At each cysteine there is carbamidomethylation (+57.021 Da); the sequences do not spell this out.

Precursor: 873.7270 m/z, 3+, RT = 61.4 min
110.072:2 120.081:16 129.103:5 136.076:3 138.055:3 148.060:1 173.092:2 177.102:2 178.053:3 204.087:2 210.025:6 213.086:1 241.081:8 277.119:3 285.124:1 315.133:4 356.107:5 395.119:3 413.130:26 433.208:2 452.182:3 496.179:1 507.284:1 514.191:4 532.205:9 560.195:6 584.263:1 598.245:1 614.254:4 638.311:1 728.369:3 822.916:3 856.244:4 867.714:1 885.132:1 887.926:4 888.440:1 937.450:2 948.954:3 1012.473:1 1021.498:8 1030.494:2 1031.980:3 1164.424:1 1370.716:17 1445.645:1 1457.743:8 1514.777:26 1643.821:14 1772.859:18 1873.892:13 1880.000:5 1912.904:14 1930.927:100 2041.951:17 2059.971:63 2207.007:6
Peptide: [-17.0265]-QEDGFEGTEEGSPREFIYLNRY
How sure: near certain, 99%
Calculated mass: 2618.1561 Da
Precursor error: +1.2 ppm
From protein: Angiopoietin-related protein 2 (ANGPTL2, Q9UKU9)
Position in protein: 23-44
Precursor neutral mass: 2618.159 Da
Order not shown by the fragments: Q1-E2, P13-I17, Y18-Y22
Fragment matches:
728.369  y5
1370.716  y10
1457.743  y11
1514.777  y12
1643.821  y13
1772.859  y14
1873.892  y15
937.450  y15++
1930.927  y16
2059.971  y17
1030.494  y17++
2207.007  y18
241.081  b2
356.107  b3
413.130  b4
560.195  b5
1912.904  y16-H2O
2041.951  y17-H2O
1021.498  y17-H2O++
395.119  b4-H2O
213.086  a2
532.205  a5
867.714  prec-H2O+++
277.119  internal FE
120.081  imm F
136.076  imm Y

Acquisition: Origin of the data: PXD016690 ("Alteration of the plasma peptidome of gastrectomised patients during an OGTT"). Sampled organism(s): Homo sapiens. Sample conditions: material: blood plasma; extract: acetonitrile precipitation and HLB solid-phase extraction (peptides). The peptides went into the measurement without being digested by a protease. Instrument = Q Exactive.